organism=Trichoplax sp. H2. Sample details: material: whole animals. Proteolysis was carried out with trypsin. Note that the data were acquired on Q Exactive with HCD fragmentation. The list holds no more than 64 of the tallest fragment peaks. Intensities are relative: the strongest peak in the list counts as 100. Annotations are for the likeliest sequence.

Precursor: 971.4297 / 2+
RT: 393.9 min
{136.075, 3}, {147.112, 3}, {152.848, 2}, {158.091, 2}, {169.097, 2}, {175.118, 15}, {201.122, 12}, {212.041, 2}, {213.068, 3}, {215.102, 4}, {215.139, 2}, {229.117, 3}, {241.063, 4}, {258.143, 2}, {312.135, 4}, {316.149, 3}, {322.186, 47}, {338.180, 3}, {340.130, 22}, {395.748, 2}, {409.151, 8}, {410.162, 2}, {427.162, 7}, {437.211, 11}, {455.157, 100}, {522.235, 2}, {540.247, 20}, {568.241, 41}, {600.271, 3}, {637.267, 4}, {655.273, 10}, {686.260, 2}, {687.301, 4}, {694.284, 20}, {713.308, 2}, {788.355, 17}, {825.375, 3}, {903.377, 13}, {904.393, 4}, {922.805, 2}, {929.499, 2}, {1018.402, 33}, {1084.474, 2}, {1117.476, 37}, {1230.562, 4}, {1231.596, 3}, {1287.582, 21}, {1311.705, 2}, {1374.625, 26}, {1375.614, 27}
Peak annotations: y1+ +R (175.118), y2+ +F (322.186), y3+ +D (437.211), y4+ +Y (600.271), y5+ +S (687.301), y6+ +T (788.355), y7+ +D (903.377), y8+ +D (1018.402), y9+ +V (1117.476), y10+ +L (1230.562), y11+ +G (1287.582), y12+ +S (1374.625), b2+ +C[+39.9949]P (241.063), b3+ +V (340.130), b4+ +D (455.157), b5+ +I (568.241), b6+ +S (655.273), b8+ +GL (825.375), y1-NH3+ (158.091), b6-H2O+ (637.267), b7-H2O+ (694.284), a2+ (213.068), a3+ (312.135), a4+ (427.162), a5+ (540.247), int(IS) (201.122), int(VD) (215.102), int(DI) (229.117), int(ISG) (258.143), int(DIS) (316.149), imm(Y) (136.075)
Potential peptides:
- C[+39.9949]PVDISGLVDDTSYDFR (0.75)
- something else (0.25)
Neutral mass: 1940.845 Da